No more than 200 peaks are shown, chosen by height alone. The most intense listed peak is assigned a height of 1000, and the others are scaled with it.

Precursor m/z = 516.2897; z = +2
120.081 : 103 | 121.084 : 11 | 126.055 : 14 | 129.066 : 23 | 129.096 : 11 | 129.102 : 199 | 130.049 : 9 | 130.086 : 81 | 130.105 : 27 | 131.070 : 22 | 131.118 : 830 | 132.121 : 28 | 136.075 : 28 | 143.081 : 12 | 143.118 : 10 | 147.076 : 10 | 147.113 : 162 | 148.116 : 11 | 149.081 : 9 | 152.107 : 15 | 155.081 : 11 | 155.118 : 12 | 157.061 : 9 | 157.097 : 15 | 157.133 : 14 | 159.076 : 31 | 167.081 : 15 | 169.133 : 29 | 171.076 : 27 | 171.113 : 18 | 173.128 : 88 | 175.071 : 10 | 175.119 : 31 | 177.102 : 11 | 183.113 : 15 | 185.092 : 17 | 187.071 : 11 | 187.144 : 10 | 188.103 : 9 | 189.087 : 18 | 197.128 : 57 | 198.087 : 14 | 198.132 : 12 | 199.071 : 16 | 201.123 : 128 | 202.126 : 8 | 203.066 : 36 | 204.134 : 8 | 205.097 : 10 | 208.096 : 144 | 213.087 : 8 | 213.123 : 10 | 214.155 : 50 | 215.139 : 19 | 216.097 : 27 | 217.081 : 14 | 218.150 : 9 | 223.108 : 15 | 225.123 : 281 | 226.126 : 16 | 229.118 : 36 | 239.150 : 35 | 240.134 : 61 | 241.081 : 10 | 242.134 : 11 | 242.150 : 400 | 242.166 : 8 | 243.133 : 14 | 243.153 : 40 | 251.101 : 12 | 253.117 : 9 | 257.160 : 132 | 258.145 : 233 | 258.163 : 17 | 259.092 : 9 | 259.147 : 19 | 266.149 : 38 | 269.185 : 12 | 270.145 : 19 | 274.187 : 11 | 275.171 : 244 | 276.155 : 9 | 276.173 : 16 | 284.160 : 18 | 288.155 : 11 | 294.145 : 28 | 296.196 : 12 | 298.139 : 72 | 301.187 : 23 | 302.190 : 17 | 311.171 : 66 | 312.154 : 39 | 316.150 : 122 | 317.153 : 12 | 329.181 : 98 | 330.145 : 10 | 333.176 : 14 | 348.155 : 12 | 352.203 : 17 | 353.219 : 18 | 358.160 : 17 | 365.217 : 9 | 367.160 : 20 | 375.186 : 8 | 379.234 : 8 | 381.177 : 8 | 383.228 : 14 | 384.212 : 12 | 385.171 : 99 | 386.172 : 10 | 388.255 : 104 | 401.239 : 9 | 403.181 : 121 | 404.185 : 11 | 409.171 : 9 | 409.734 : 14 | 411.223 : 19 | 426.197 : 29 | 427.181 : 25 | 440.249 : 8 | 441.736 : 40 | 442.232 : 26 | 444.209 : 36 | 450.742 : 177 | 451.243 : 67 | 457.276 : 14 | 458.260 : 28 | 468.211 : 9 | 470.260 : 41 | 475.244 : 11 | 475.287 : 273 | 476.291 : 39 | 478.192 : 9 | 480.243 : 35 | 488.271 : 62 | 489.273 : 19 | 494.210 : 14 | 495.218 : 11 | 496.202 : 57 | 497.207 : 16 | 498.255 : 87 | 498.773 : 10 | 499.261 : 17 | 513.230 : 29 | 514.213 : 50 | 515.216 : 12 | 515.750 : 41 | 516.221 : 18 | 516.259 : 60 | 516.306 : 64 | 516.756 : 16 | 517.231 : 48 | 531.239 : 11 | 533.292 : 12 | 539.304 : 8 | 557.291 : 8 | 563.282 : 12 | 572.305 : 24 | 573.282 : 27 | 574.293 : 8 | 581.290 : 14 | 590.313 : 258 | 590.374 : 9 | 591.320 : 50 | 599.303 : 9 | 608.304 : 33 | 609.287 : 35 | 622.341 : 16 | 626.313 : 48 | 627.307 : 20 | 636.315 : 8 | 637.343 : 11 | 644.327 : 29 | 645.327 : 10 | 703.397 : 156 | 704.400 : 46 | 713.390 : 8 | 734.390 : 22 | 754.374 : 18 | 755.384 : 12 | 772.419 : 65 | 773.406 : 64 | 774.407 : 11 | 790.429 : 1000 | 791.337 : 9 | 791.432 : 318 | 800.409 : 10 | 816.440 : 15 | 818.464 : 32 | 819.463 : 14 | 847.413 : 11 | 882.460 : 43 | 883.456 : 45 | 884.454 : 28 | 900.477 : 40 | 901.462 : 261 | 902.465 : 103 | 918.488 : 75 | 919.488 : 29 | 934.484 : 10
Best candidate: LQSLDSLQK
Est. probability: 0.99
Modifications: none
Calculated mass: 1030.5659 Da
Precursor error: -1.0 ppm
Bond coverage: 8 of 8
Measured neutral mass: 1030.565 Da
Order taken from the database: none
Matched peaks:
- 129.102: y_1-H2O
- 130.086: y_1-NH3
- 130.105: y_1-H2O+i
- 147.113: y_1
- 148.116: y_1+i
- 173.128: int(SL-CO)
- 175.071: int(DS-CO)
- 183.113: int(SL-H2O)
- 188.103: int(QS-CO)
- 198.087: int(QS-H2O)
- 201.123: int(SL)
- 202.126: int(SL)+i
- 203.066: int(DS)
- 214.155: a_2
- 216.097: int(QS)
- 225.123: b_2-NH3
- 226.126: b_2-NH3+i
- 229.118: int(LD)
- 242.150: b_2
- 243.153: b_2+i
- 257.160: y_2-H2O
- 258.145: y_2-NH3
- 258.163: y_2-H2O+i
- 259.147: y_2-NH3+i
- 275.171: y_2
- 276.173: y_2+i
- 298.139: int(SLD-H2O)
- 301.187: a_3
- 311.171: b_3-H2O
- 312.154: b_3-NH3
- 316.150: int(SLD)
- 317.153: int(SLD)+i
- 329.181: b_3
- 352.203: y_6^2
- 388.255: y_3
- 403.181: int(SLDS)
- 404.185: int(SLDS)+i
- 444.209: int(QSLD)
- 450.742: y_8-H2O^2
- 451.243: y_8-H2O^2+i
- 457.276: y_4-H2O
- 458.260: y_4-NH3
- 475.287: y_4
- 476.291: y_4+i
- 557.291: b_5
- 572.305: y_5-H2O
- 573.282: y_5-NH3
- 590.313: y_5
- 591.320: y_5+i
- 626.313: b_6-H2O
- 644.327: b_6
- 645.327: b_6+i
- 703.397: y_6
- 704.400: y_6+i
- 772.419: y_7-H2O
- 773.406: y_7-NH3
- 774.407: y_7-NH3+i
- 790.429: y_7
- 791.432: y_7+i
- 900.477: y_8-H2O
- 901.462: y_8-NH3
- 902.465: y_8-NH3+i
- 918.488: y_8
- 919.488: y_8+i

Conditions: The specimen is from Marchantia polymorpha. Proteins were cut into peptides with trypsin. Acquired on Orbitrap Exploris 480 with HCD.